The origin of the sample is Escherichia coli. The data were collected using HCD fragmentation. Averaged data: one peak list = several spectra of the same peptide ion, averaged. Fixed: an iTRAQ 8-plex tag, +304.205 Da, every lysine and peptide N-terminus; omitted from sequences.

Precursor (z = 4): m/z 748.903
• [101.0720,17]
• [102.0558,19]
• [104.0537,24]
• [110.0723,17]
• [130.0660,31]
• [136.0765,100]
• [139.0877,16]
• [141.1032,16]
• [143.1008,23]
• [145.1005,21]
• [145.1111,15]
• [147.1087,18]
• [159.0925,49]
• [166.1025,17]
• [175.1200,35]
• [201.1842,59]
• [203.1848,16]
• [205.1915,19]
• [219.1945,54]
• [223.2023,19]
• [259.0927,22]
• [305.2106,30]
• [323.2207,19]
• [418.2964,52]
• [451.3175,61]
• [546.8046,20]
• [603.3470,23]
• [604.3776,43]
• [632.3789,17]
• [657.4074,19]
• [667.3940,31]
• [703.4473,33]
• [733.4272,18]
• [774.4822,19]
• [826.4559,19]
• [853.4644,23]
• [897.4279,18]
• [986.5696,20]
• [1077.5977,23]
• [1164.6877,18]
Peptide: LWVASTDYTGEMAVSDEILKR
ID confidence: confident
Next best: nothing close
PTMs: only the fixed ones
Molecular formula: C119[13C]14H214N32[15N]2O41S
Calculated mass: 2991.5837 Da
Intensity explained: 45%
Bond coverage: 10 of 20
Protein: Isoleucine--tRNA ligase (ileS, P00956)
Species: Escherichia coli
Order taken from the database: S5-D7, Y8-T9, G10-E11, M12-A13, S15-K20
Fragment ions: 102.0558 imm(E) | 104.0537 imm(M) | 136.0765 imm(Y) | 159.0925 imm(W) | 175.1200 y(1) | 305.2106 tag ion | 418.2964 b(1) | 604.3776 b(2) | 632.3789 y(8)(2+) | 703.4473 b(3) | 733.4272 y(10)(2+) | 774.4822 b(4) | 826.4559 y(12)(2+) | 1077.5977 b(7) | 1164.6877 y(7)